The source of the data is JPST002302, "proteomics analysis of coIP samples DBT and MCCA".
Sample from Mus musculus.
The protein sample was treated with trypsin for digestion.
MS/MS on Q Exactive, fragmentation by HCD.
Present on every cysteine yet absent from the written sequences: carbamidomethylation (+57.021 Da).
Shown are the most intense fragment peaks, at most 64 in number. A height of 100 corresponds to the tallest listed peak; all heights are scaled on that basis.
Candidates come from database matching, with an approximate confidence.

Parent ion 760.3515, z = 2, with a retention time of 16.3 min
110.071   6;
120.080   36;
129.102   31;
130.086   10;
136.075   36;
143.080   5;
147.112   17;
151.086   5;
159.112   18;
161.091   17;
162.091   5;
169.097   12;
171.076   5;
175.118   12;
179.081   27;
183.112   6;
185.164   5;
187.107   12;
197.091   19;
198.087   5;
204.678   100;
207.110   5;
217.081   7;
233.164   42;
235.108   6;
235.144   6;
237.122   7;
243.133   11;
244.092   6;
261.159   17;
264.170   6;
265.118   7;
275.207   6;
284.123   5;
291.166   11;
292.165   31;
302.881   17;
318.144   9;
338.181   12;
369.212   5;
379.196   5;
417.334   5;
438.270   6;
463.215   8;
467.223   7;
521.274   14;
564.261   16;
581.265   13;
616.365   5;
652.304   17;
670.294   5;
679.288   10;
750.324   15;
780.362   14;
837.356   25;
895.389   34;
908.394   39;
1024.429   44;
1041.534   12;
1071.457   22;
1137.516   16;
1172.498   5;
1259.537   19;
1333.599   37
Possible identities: {"LFSTYASADTGDSGK": "99%"}
Modified residues: none
Matched intensity: 37%
From protein: Myosin-6 (Myh6, Q02566)
Residues: 621-635
Measured neutral mass: 1518.688 Da
Annotation:
110.071   6 ?;
120.080   36 immonium F;
129.102   31 y1-H2O;
130.086   10 y1-NH3;
136.075   36 immonium Y;
143.080   5 ?;
147.112   17 y1;
151.086   5 ?;
159.112   18 ?;
161.091   17 ?;
162.091   5 ?;
169.097   12 ?;
171.076   5 ?;
175.118   12 ?;
179.081   27 ?;
183.112   6 ?;
185.164   5 ?;
187.107   12 y2-NH3;
197.091   19 ?;
198.087   5 ?;
204.678   100 ?;
207.110   5 ?;
217.081   7 ?;
233.164   42 a2;
235.108   6 ?;
235.144   6 ?;
237.122   7 ?;
243.133   11 ?;
244.092   6 ?;
261.159   17 b2;
264.170   6 ?;
265.118   7 ?;
275.207   6 ?;
284.123   5 ?;
291.166   11 y3;
292.165   31 ?;
302.881   17 ?;
318.144   9 ?;
338.181   12 ?;
369.212   5 ?;
379.196   5 ?;
417.334   5 ?;
438.270   6 ?;
463.215   8 y5;
467.223   7 ?;
521.274   14 ?;
564.261   16 y6;
581.265   13 ?;
616.365   5 ?;
652.304   17 ?;
670.294   5 ?;
679.288   10 y7;
750.324   15 y8;
780.362   14 ?;
837.356   25 y9;
895.389   34 ?;
908.394   39 y10;
1024.429   44 ?;
1041.534   12 ?;
1071.457   22 y11;
1137.516   16 ?;
1172.498   5 y12;
1259.537   19 y13;
1333.599   37 ?